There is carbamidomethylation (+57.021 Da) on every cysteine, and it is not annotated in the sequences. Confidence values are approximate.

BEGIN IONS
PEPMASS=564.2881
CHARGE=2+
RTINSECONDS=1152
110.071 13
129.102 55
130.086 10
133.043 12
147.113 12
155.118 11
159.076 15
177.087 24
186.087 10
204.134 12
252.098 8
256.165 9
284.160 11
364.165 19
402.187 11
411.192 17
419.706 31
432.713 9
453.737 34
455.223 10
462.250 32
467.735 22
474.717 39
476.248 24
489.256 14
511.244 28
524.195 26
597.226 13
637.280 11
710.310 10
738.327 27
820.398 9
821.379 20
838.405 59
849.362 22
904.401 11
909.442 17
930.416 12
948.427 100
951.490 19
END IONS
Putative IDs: {"IKHEDTNLAS": 0.30, "LKHEDTNLAS": 0.05, "something else": 0.65}
Leucine and isoleucine cannot be told apart here.
Observed mass: 1126.562 Da
Peak assignments (best match): 110.07 Imm-H, 159.08 y2-18, 177.09 y2, 411.19 b7-17^2, 419.71 b7^2, 467.74 b8-17^2, 476.25 b8^2, 820.40 b7-18, 821.38 b7-17, 838.41 b7, 951.49 b8

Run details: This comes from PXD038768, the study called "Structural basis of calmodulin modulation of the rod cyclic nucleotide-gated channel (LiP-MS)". Sample organism: Bos taurus. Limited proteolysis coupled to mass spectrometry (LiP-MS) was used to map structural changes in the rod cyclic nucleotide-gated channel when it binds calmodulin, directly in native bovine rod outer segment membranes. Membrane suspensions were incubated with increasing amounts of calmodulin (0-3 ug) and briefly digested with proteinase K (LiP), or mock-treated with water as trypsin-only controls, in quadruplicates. Recorded for this sample: material: rod outer segment membranes. Cleaved with trypsin. Fragmentation by HCD; spectra measured on Orbitrap Exploris 480.